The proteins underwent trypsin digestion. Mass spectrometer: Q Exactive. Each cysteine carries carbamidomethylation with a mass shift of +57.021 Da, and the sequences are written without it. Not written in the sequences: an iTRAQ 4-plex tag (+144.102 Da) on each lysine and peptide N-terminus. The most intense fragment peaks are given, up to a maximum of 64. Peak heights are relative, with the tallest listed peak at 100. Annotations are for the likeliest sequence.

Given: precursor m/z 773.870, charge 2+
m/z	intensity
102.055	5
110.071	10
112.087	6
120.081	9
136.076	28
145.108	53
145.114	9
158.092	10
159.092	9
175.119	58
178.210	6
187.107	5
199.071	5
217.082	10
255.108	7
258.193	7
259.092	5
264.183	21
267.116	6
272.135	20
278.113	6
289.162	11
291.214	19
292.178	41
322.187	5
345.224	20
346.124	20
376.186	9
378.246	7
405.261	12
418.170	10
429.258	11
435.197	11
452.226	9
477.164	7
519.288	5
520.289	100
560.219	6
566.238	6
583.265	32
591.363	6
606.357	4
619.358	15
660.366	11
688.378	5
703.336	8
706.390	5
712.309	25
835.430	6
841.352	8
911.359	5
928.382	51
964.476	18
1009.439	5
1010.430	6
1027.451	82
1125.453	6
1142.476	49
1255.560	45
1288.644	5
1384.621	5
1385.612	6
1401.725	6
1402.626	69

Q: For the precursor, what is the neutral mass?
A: 1545.725 Da, the result of (m/z minus 1.00728) times 2.

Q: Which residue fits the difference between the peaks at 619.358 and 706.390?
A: The gap equals 87.032 and corresponds to serine (S), which has a residue mass of 87.032.

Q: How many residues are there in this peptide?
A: Peptide length = 11 residues.

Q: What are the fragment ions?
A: 175.119 (y1), 289.162 (y2), 452.226 (y3), 583.265 (y4), 712.309 (y5), 841.352 (y6), 928.382 (y7), 1027.451 (y8), 1142.476 (y9), 1255.560 (y10), 292.178 (b1), 405.261 (b2), 520.289 (b3), 619.358 (b4), 706.390 (b5), 835.430 (b6), 964.476 (b7), 158.092 (y1-NH3), 272.135 (y2-NH3), 435.197 (y3-NH3), 566.238 (y4-NH3), 911.359 (y7-NH3), 1009.439 (y8-H2O), 1010.430 (y8-NH3), 1125.453 (y9-NH3), 688.378 (b5-H2O), 264.183 (a1), 591.363 (a4), 187.107 (VS internal), 199.071 (SE-H2O internal), 217.082 (SE internal), 259.092 (EE internal), 278.113 (YN internal), 346.124 (SEE internal), 477.164 (SEEM internal), 102.055 (imm. E), 112.087 (imm. R-NH3), 120.081 (imm. F), 136.076 (imm. Y), 145.108 (cleaved tag)

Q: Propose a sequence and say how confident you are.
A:
  FLDVSEEMYNR	99%

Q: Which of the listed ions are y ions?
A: y1, y2, y3, y4, y5, y6, y7, y8, y9 and y10.

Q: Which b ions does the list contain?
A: b1, b2, b3, b4, b5, b6 and b7.

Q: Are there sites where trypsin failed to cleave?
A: It has none.